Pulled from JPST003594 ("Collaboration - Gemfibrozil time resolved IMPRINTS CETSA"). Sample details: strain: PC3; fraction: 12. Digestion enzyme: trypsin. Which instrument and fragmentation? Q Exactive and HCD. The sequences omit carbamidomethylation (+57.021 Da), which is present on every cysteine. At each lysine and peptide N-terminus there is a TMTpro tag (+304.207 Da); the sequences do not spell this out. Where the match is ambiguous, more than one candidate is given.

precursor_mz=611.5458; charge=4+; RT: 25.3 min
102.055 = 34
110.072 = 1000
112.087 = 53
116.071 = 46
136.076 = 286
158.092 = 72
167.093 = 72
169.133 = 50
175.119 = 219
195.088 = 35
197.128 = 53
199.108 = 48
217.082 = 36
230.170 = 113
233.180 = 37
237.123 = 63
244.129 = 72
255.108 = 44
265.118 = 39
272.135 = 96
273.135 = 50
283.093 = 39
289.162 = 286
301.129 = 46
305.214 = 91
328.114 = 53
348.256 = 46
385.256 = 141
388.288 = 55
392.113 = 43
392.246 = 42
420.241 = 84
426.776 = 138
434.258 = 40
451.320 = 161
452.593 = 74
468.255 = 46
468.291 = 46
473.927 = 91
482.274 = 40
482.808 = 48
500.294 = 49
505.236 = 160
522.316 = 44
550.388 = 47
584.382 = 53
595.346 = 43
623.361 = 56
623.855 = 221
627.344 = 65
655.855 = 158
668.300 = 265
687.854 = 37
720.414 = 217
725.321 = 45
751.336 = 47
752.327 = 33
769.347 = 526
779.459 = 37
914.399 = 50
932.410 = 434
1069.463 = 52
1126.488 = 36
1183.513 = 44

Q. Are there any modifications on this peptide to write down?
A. Yes. Mods: oxidation on M3 and oxidation on M4.

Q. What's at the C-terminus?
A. Arginine, R.

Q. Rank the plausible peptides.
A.
  DKM[Oxidation]M[Oxidation]NGGHYTYSENR | almost certain

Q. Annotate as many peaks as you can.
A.
* 175.119 = y1
* 289.162 = y2
* 505.236 = y4
* 668.300 = y5
* 769.347 = y6
* 932.410 = y7
* 1069.463 = y8
* 1126.488 = y9
* 1183.513 = y10
* 420.241 = b1
* 426.776 = b2(2+)
* 500.294 = b3(2+)
* 687.854 = b7(2+)
* 158.092 = y1-NH3
* 272.135 = y2-NH3
* 751.336 = y6-H2O
* 752.327 = y6-NH3
* 914.399 = y7-H2O
* 392.246 = a1
* 167.093 = GH-CO internal
* 195.088 = GH internal
* 217.082 = SE internal
* 237.123 = YT-CO internal
* 265.118 = YT internal
* 273.135 = HY-CO internal
* 301.129 = HY internal
* 102.055 = immonium E
* 110.072 = immonium H
* 112.087 = immonium R-NH3
* 136.076 = immonium Y
* 305.214 = cleaved tag

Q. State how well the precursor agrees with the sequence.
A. From the calculated m/z, 611.5461, an error of -0.5 ppm follows.

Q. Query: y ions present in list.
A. y1, y2, y4, y5, y6, y7, y8, y9 and y10.

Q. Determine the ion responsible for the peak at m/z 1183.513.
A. Assignment for m/z 1183.513: y10, i.e. the last 10 residues (GGHYTYSENR), charge 1+.